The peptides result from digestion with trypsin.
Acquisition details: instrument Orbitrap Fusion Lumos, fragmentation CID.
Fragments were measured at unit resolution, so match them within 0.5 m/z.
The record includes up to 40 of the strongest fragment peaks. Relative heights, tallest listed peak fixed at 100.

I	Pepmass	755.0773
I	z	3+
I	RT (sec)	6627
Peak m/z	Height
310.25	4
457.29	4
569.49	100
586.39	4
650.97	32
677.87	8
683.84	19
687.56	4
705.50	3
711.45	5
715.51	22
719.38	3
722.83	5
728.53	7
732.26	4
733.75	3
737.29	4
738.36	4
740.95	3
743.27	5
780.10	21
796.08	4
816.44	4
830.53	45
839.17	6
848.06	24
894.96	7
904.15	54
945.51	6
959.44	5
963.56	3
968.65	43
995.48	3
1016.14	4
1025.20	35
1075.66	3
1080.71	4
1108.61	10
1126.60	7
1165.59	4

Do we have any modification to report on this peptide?
Yes, it bears a TMT 6/10/11-plex tag on K12.

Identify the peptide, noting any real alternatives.
LTIEFTEEYPNK[TMT6plex]PPTVR (prob. 0.99)

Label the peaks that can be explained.
b3-H2O at 310.25; b4 at 457.29; y5 or y8 2+ at 569.49; b5-H2O at 586.39; y9 2+ at 650.97; y15 3+ at 683.84; b6-H2O at 687.56; b6 at 705.50; y10 2+ at 715.51; y11 2+ at 780.10; b7-H2O at 816.44; y12 2+ at 830.53; b12 2+ at 848.06; y13 2+ at 904.15; b8 at 963.56; y14 2+ at 968.65; b15 2+ at 995.48; y15 2+ at 1025.20; y16 2+ at 1075.66; b9-H2O at 1108.61; b9 at 1126.60

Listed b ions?
b4, b6, b8, b9, b12 and b15.

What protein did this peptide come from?
Ubiquitin-conjugating enzyme E2 A (UBE2A, P49459), residues 55 to 71.